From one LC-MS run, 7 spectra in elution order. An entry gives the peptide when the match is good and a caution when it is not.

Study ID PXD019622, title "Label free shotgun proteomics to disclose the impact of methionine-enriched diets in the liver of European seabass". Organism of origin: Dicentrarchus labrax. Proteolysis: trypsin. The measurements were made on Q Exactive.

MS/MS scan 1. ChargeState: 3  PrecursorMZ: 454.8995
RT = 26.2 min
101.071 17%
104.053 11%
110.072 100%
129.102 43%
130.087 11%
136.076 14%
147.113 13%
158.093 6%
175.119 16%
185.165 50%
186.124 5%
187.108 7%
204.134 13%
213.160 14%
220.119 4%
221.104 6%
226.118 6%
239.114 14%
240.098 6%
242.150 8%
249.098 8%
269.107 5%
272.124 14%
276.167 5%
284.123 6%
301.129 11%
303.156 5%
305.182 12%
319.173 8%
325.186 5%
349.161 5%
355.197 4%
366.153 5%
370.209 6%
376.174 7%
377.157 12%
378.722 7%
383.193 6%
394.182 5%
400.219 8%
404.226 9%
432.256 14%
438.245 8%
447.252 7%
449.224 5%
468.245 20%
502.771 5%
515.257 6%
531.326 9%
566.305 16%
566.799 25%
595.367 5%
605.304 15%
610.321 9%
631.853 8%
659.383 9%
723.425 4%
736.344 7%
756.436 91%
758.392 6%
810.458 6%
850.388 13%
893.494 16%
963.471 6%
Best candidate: unidentified

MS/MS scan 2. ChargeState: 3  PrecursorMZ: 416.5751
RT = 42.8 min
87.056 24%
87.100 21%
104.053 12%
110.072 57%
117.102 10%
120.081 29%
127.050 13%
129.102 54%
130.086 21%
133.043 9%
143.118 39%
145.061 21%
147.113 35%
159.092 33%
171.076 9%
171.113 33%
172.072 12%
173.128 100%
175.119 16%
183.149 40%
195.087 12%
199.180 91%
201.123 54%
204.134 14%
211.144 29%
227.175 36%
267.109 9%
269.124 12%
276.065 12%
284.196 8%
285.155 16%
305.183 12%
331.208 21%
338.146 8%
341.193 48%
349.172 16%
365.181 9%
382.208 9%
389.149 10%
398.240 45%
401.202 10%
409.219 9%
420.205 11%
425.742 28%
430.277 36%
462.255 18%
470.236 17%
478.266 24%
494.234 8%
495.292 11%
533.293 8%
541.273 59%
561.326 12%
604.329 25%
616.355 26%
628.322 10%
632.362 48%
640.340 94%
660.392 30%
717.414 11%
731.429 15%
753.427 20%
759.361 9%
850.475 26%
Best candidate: none found

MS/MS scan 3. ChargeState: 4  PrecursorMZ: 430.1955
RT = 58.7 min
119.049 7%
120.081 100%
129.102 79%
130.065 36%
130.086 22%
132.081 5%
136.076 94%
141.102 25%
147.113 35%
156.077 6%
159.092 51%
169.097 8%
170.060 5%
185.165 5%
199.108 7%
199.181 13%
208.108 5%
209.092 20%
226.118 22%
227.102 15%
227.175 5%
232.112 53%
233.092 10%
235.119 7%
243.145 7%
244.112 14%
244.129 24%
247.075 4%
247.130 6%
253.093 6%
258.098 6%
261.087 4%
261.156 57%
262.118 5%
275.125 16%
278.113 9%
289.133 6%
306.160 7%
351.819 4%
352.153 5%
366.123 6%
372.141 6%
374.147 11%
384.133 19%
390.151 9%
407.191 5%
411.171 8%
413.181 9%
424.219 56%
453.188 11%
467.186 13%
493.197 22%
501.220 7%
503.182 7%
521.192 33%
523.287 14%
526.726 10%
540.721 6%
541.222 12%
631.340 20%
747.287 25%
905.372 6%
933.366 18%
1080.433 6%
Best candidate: no peptide assigned

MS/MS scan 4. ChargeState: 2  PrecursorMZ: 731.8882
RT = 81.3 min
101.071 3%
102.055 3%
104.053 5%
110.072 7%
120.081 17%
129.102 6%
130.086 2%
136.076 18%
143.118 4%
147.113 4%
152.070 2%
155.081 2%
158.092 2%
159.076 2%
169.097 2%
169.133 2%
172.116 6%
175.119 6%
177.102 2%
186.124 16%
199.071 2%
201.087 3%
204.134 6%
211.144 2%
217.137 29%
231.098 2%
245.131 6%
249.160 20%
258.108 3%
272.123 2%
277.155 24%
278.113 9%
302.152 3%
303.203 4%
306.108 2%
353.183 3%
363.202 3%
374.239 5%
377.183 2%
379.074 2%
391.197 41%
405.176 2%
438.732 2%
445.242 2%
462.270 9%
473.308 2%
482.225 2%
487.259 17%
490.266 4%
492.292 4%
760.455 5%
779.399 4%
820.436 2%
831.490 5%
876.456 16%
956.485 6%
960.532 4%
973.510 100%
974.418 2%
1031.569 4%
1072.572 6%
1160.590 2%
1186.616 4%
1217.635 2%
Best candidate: not identified

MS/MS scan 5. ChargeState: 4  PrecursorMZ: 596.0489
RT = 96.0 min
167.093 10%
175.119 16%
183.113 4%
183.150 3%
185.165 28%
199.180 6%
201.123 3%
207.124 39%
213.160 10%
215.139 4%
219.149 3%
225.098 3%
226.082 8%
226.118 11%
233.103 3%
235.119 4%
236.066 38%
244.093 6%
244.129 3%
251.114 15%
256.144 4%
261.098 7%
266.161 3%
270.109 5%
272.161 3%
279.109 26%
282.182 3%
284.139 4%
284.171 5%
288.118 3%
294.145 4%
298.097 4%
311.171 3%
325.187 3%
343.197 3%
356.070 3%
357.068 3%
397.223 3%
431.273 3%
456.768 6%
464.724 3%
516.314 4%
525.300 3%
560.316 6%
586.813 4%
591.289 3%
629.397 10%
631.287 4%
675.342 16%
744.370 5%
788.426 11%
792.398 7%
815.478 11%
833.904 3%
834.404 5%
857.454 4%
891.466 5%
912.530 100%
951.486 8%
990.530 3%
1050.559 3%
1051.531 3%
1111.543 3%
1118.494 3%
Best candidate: no peptide assigned

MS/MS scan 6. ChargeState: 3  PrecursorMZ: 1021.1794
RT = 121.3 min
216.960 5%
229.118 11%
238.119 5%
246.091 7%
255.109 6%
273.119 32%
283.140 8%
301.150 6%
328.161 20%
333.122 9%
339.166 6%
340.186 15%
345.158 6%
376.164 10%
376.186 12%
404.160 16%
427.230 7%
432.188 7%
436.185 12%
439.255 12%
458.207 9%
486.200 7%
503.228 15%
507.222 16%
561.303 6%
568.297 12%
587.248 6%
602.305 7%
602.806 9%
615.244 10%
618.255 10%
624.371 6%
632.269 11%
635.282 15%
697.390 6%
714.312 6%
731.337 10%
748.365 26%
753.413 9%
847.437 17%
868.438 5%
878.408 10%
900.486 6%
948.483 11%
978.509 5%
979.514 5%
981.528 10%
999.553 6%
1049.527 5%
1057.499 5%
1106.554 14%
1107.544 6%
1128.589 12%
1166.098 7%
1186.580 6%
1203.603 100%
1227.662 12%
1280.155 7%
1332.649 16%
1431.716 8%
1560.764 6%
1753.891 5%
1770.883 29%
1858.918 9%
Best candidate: none found

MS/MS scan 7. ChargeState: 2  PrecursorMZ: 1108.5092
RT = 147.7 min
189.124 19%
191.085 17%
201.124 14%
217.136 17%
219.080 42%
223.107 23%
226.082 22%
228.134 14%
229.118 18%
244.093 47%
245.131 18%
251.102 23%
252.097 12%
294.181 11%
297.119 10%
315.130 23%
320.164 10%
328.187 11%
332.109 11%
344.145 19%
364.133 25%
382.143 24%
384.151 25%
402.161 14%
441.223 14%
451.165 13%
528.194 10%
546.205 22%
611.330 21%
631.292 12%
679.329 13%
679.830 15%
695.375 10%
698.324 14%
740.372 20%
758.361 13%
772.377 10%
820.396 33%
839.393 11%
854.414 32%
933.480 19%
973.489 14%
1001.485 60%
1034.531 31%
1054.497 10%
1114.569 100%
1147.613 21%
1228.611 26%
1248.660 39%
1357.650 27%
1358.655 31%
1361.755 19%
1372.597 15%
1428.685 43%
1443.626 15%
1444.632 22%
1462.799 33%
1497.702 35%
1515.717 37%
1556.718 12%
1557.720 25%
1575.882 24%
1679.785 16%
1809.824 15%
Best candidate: unassigned